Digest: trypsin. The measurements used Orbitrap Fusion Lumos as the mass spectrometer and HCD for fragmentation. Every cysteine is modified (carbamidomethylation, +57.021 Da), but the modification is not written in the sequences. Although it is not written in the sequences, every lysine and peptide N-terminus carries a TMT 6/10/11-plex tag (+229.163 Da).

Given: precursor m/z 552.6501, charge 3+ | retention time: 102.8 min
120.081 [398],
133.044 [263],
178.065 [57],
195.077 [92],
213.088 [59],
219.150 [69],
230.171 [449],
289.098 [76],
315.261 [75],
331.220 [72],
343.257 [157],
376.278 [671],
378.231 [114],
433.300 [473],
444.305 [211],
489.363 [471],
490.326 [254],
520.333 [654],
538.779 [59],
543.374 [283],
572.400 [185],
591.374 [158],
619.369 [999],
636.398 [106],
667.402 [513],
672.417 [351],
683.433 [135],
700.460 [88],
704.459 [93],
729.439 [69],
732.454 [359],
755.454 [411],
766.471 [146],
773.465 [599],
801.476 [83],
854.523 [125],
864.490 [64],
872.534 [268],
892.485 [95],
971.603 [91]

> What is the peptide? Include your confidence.
LFEICQM[Oxidation]LK
Conf.: 99%

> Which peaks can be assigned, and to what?
619.369 = b3+ | 376.278 = y1+ | 489.363 = y2+ | 230.171 = whole tag | 120.081 = imm. F | 732.454 = b4+ | 133.044 = imm. C(cam) | 490.326 = b2+ | 572.400 = y3-CH4SO+ | 591.374 = a3+ | 343.257 = b1+ | 636.398 = y3+ | 892.485 = b5+ | 704.459 = a4+ | 700.460 = y4-CH4SO+ | 315.261 = a1+ | 864.490 = a5+

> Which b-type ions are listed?
b1, b2, b3, b4 and b5.

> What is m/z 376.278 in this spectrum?
The peak at m/z 376.278 is y1+: the last residue (K), charge 1+.